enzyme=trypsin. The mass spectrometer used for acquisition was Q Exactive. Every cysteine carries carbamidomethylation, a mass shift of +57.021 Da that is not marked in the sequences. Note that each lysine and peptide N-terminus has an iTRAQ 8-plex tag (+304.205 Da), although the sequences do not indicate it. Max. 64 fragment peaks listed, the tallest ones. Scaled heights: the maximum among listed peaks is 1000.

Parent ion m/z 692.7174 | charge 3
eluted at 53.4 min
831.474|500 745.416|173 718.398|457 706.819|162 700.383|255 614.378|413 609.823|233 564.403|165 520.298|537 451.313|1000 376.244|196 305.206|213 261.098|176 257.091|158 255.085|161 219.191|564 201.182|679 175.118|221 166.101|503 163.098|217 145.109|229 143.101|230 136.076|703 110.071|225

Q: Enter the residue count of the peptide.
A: The peptide is 13 residues long.

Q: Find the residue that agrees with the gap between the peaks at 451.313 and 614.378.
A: The step is 163.065; tyrosine (Y) has residue mass 163.063 and matches it.

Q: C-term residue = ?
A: That is lysine (K).

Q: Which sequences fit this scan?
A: AGSPTLLNCLMYK
Match confidence: very high

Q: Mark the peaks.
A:
451.313: y1
136.076: Y immonium
520.298: b3
831.474: b6
718.398: b5
614.378: y2
700.383: b5-H2O
376.244: b1
745.416: y3

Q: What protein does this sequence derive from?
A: Dolichyl-diphosphooligosaccharide--protein glycosyltransferase subunit STT3B (SIMP, Q6T3V0), residues 688 to 700.

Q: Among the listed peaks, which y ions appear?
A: y1, y2 and y3.

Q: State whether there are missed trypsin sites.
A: Zero.